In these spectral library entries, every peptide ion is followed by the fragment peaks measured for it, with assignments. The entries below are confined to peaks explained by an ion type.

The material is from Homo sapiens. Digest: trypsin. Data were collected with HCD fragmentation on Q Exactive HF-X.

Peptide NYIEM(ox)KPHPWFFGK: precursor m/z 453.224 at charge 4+
129.10=1.00 = y1-H2O
130.09=0.37 = y1-NH3
136.08=0.92 = imm. Y
147.11=0.52 = y1
159.09=0.13 = imm. W
186.12=0.17 = y2-H2O
187.11=0.58 = y2-NH3
204.13=0.55 = y2
235.12=0.18 = internal PH
250.12=0.37 = a2
256.14=0.17 = internal PW-CO
284.14=0.21 = internal PW
351.20=0.41 = y3
498.27=0.25 = y4
508.26=0.12 = y8²⁺
511.59=0.33 = y12³⁺
645.83=0.13 = y10²⁺
684.35=0.27 = y5
701.34=0.17 = y11-H2O²⁺
710.35=0.16 = y11²⁺
781.40=0.36 = y6
1015.51=0.15 = y8
Confidence in the match: confident, 99%

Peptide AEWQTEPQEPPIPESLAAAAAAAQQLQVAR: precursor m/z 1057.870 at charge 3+
246.16=0.41 = y2
314.13=0.25 = internal PES
345.23=0.43 = y3
355.16=0.43 = internal EPQ
473.28=0.46 = y4
586.36=0.31 = y5
616.27=0.22 = b5
662.35=0.57 = internal PQEPPI
714.42=0.30 = y6
727.30=0.46 = b6-H2O
745.31=0.74 = b6
842.48=0.53 = y7
913.52=0.88 = y8
984.56=1.00 = y9
1037.06=0.67 = y21²⁺
1055.60=0.84 = y10
1099.46=0.71 = b9
1126.63=0.60 = y11
1197.67=0.42 = y12
1339.72=0.23 = y14
1406.64=0.28 = b12
Confidence in the match: confident, 99%